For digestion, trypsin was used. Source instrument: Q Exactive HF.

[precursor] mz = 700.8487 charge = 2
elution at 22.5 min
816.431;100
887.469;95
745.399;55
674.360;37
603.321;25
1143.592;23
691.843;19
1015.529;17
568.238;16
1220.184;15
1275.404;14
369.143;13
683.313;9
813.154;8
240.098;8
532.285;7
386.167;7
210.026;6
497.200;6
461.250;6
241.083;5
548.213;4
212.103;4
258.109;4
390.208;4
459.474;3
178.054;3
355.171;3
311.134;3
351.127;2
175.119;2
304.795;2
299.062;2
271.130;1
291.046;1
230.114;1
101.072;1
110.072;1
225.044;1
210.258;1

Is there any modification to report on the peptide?
Negative.

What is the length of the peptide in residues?
Length: 14 residues.

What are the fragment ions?
ion	m/z
y1 +R	175.119
y3 +SQ	390.208
y4 +A	461.250
y5 +A	532.285
y6 +A	603.321
y7 +A	674.360
y8 +A	745.399
y9 +A	816.431
y10 +A	887.469
y11 +Q	1015.529
y12 +Q	1143.592
b2 +QE	258.109
b3 +Q	386.167
b2-18	240.098
b2-17	241.083
b3-17	369.143
b4-17	497.200
b5-17	568.238
a1	101.072
a2	230.114
precursor-18(2+)	691.843

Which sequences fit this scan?
1) QEQQAAAAAAASQR (confident, 99%)

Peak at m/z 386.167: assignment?
Peak at m/z 386.167, assigned b3: the first 3 residues (QEQ), charge 1+.

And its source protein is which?
AB hydrolase-1 domain-containing protein (CHLRE_06g278119v5, A0A2K3DNW7), residues 221 to 234.